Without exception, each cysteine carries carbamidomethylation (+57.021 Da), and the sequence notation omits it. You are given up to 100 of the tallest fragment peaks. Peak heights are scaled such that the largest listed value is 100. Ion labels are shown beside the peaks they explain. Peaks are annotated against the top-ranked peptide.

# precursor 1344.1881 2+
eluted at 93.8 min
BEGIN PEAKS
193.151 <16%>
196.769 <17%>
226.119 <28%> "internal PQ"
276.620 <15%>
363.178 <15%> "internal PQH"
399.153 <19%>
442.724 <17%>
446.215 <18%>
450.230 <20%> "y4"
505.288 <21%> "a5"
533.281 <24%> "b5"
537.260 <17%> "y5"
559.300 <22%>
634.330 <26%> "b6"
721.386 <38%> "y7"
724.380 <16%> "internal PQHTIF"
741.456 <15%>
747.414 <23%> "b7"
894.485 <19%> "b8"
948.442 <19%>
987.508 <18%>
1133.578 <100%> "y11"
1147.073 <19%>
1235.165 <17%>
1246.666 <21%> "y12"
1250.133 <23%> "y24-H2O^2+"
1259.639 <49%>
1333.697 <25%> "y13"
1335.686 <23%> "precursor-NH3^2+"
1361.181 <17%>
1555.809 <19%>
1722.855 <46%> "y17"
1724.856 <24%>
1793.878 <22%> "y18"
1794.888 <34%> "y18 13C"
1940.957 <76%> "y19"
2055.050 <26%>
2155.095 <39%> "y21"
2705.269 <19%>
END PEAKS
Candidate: VAPQHTIFASNTSSLPISDIASSTSR
Estimated confidence: 0.90
Other contenders: none close
Modifications: none
Formula: C115H187N33O41
Monoisotopic mass: 2686.3562 Da
Share of listed intensity explained: 64%
Cleavages seen: 11 of 25
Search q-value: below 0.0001
Source protein: Hydroxyacyl-coenzyme A dehydrogenase, mitochondrial (hadh, A0A8C4ENF5)
Precursor neutral mass: 2686.362 Da
Order not fixed by the main ion series: V1-H5, S10-S13, P16-D19, I20-A21, S23-R26

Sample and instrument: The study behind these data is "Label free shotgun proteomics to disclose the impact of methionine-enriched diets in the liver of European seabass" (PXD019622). Sample source (organism): Dicentrarchus labrax. Experimental condition: material: liver; time: 85 days of feeding. Proteins were proteolysed with trypsin. These spectra were measured on Q Exactive.